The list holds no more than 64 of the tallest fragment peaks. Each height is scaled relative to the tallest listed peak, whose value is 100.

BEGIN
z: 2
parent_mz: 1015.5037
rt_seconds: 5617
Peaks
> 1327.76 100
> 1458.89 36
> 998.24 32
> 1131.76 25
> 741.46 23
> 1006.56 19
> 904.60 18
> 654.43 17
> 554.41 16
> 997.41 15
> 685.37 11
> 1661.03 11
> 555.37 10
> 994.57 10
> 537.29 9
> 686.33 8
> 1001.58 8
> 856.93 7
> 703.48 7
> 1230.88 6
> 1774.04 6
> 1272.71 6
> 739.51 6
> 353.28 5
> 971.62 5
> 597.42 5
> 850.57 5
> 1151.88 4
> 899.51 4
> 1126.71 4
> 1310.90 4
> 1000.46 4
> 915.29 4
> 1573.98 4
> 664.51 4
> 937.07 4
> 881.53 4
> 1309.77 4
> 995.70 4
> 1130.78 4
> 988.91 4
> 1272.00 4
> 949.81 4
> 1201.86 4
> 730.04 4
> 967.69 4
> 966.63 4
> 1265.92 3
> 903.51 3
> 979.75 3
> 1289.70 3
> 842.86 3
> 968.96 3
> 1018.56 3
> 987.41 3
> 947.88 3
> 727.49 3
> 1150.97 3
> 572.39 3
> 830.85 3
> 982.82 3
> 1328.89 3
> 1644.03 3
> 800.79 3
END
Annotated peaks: y5 = 597.42, y6 = 654.43, y7 = 741.46, y8 = 904.60, y9 = 1018.56, y10 = 1131.76, y11 = 1230.88, y12 = 1327.76, y12²⁺ = 664.51, y13 = 1458.89, y13²⁺ = 730.04, y14 = 1573.98, y16 = 1774.04, b5 = 572.39, b6 = 703.48, b8 = 899.51, b10 = 1126.71, b11 = 1289.70, y9-NH3 = 1001.58, y12-H2O = 1309.77, y12-NH3 = 1310.90, b5-H2O = 554.41, b6-H2O = 685.37, b8-H2O = 881.53, b9-H2O = 994.57, b11-NH3 = 1272.71, y15 or b15 = 1661.03, precursor-H2O²⁺ = 1006.56, y12 13C = 1328.89
Sequence: QQLSDMPVINYSGNIQGR[Label:13C(6)15N(4)]
Match confidence: 99%
Modifications: a heavy SILAC label on R18
Formula: C79[13C]6H138N22[15N]4O29S
Calculated monoisotopic mass: 2028.9926 Da
Error: +0.1 ppm
Explained intensity: 66%
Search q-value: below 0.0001
Protein: Uncharacterized protein (NWMN_1736, A0A0H3K974)
Taxon: Staphylococcus aureus
Order not fixed by the main ion series: L3-S4, N14-R18

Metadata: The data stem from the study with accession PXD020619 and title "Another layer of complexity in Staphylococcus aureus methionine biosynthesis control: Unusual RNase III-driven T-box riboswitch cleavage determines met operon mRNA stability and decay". The sample was taken from Staphylococcus aureus subsp. aureus str. Newman. Proteolysis: trypsin. Fragmentation = CID. MS2 resolution: low (0.5 m/z tolerance).